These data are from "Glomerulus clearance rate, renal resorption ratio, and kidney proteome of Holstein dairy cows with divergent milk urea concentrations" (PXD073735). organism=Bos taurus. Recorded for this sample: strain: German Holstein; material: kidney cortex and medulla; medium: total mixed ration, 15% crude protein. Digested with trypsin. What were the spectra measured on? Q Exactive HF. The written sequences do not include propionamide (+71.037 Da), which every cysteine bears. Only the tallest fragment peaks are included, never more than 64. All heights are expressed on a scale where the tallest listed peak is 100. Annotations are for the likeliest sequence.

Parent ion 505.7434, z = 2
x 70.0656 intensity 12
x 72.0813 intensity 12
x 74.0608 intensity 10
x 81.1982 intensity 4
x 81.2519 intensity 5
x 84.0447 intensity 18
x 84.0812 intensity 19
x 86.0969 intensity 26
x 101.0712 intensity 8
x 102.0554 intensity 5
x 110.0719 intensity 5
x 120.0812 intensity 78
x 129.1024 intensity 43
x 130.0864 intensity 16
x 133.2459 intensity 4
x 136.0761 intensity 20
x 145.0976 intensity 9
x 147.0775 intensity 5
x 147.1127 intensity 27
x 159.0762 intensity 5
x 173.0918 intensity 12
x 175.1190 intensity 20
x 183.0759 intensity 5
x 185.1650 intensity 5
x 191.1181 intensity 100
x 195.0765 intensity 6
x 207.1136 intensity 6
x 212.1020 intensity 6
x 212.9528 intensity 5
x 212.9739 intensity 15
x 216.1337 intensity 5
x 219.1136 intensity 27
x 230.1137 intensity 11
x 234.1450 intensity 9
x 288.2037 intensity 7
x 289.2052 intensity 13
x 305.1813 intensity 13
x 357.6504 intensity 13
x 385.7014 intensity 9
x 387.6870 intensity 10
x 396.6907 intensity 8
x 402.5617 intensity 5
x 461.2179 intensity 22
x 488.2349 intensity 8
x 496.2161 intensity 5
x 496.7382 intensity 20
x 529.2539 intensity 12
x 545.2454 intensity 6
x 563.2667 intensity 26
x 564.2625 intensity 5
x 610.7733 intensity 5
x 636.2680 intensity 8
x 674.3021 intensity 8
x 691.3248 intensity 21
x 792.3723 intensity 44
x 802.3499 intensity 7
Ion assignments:
* 147.11 = y1
* 234.15 = y2
* 305.18 = y3
* 563.27 = y5
* 691.32 = y6
* 792.37 = y7
* 396.69 = y7++
* 219.11 = b2
* 129.10 = y1-H2O
* 130.09 = y1-NH3
* 216.13 = y2-H2O
* 674.30 = y6-NH3
* 387.69 = y7-H2O++
* 461.22 = y8-H2O++
* 191.12 = a2
* 496.74 = precursor-H2O++
* 159.08 = AS internal
* 212.10 = TQ-H2O internal
* 230.11 = TQ internal
* 74.06 = imm(T)
* 84.04 = imm(E-H2O)
* 84.08 = imm(K-NH3)
* 101.07 = imm(Q)
* 102.06 = imm(E)
* 120.08 = imm(F)
Hits:
#1 AFTQEEASK 0.99
Monoisotopic mass: 1009.4716 Da | Matched intensity: 67% | Bond coverage: 6 of 8 | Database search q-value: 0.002 | Source protein: Delta(3,5)-Delta(2,4)-dienoyl-CoA isomerase, mitochondrial (ECH1, A0A3Q1LZE5) | Location: 100-108 | Measured neutral mass: 1009.472 Da | Order not fixed by the main ion series: A1-F2